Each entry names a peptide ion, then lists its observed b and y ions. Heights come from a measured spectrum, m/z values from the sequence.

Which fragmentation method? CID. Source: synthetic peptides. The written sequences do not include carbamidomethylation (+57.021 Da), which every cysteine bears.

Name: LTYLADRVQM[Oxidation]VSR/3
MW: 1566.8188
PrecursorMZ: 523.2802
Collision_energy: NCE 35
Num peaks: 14
215.1390 8 b2
361.2194 1 y3
378.2024 2 b3
446.2451 2 y7²⁺
466.7636 1 b8²⁺
491.2864 4 b4
503.7585 9 y8²⁺
508.2548 2 y4
539.2771 34 y9²⁺
562.3235 1 b5
595.8192 12 y10²⁺
636.3134 2 y5
677.3505 100 b6
727.8746 9 y12²⁺

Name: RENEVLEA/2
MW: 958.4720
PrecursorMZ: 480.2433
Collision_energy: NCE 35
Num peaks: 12
219.0975 7 y2
314.6561 3 b5²⁺
332.1816 6 y3
371.1981 15 b6²⁺
400.1939 3 b3
431.2500 4 y4
435.7194 100 b7²⁺
529.2365 3 b4
560.2926 1 y5
628.3049 14 b5
741.3890 31 b6
870.4316 6 b7

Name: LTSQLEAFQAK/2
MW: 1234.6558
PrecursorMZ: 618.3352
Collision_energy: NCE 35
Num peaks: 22
215.1390 14 b2
218.1499 8 y2
346.2085 16 y3
347.1819 3 y6²⁺
403.7240 3 y7²⁺
430.2296 13 b4
467.7533 4 y8²⁺
493.2769 47 y4
511.2693 55 y9²⁺
543.3137 28 b5
561.7931 13 y10²⁺
564.3140 50 y5
672.3563 15 b6
693.3566 100 y6
743.3934 16 b7
806.4407 68 y7
890.4618 14 b8
934.4993 14 y8
1018.5204 12 b9
1021.5313 68 y9
1089.5575 9 b10
1122.5790 4 y10

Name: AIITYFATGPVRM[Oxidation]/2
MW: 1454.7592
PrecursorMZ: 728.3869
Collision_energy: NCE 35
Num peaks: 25
298.2125 4 b3
322.1544 14 y2
399.2602 6 b4
421.2228 2 y3
518.2755 61 y4
529.2604 4 y9²⁺
562.3235 11 b5
575.2970 100 y5
579.7842 12 y10²⁺
636.3263 16 y11²⁺
645.8639 13 b12²⁺
676.3447 45 y6
692.8683 10 y12²⁺
709.3920 23 b6
747.3818 35 y7
780.4291 17 b7
881.4767 43 b8
894.4502 51 y8
938.4982 26 b9
1035.5509 2 b10
1057.5135 16 y9
1134.6194 16 b11
1158.5612 16 y10
1271.6453 3 y11
1290.7205 16 b12